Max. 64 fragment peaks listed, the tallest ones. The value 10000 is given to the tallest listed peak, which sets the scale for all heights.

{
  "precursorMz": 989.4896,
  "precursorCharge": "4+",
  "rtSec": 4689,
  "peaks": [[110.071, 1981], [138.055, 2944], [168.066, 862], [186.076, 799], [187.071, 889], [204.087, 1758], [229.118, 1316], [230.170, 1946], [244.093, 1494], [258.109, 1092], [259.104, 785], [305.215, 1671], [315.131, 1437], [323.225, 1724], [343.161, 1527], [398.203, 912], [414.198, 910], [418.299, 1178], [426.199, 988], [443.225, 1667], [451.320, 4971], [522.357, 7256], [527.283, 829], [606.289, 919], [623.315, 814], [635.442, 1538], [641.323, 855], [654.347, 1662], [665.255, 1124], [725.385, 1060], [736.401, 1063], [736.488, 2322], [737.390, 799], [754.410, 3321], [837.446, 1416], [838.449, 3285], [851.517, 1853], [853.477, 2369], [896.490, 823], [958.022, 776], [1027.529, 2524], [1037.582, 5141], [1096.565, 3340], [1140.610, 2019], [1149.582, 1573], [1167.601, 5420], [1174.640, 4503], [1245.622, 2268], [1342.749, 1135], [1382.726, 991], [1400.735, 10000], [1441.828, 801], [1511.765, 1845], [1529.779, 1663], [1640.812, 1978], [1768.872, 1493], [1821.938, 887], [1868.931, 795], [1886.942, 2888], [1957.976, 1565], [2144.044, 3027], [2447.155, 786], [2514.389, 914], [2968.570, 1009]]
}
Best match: LASGNPTIVQDAIVESSEGEATQQEPEHGEDTIAK[TMTpro]
Reliability: 99%
Other contenders: nothing close
Modifications: a TMTpro tag on K35
Monoisotopic mass: 3953.9303 Da
Precursor error: -0.2 ppm
Bonds covered: 20 of 34
Measured neutral mass: 3953.929 Da
Identified fragments: 110.07: immonium H | 187.07: internal-DA | 229.12: internal-VE | 244.09: internal-QD | 258.11: internal-QE | 259.10: internal-SGN | 305.22: cleaved tag | 315.13: internal-QDA | 343.16: internal-VQD | 414.20: internal-VQDA | 426.20: b5-NH3 | 443.23: b5 | 451.32: y1 | 522.36: y2 | 623.32: b7-H2O | 635.44: y3 | 641.32: b7 | 654.35: internal-PTIVQD | 665.26: internal-PEHGED | 736.40: b8-H2O | 736.49: y4 | 737.39: b8-NH3 | 754.41: b8 | 851.52: y5 | 853.48: b9 | 1037.58: y7 | 1096.57: b11 | 1149.58: b12-H2O | 1167.60: b12 | 1174.64: y8 | 1382.73: y10-H2O | 1400.74: y10 | 1511.77: y11-H2O | 1529.78: y11 | 1640.81: y12-NH3 | 1768.87: y13-NH3 | 1868.93: b19 | 1886.94: y14 | 1957.98: y15 | 2144.04: y17 | 2447.16: y20

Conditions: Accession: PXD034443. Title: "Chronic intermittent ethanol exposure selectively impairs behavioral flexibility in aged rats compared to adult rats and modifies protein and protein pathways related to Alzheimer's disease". The material is from Rattus norvegicus. Experimental condition: material: hippocampus; time: young adult (8 weeks old at start); tmt mix: ethanol gavage and water gavage rats; fraction: 2. For digestion, trypsin was used. Spectrometer: Q Exactive HF.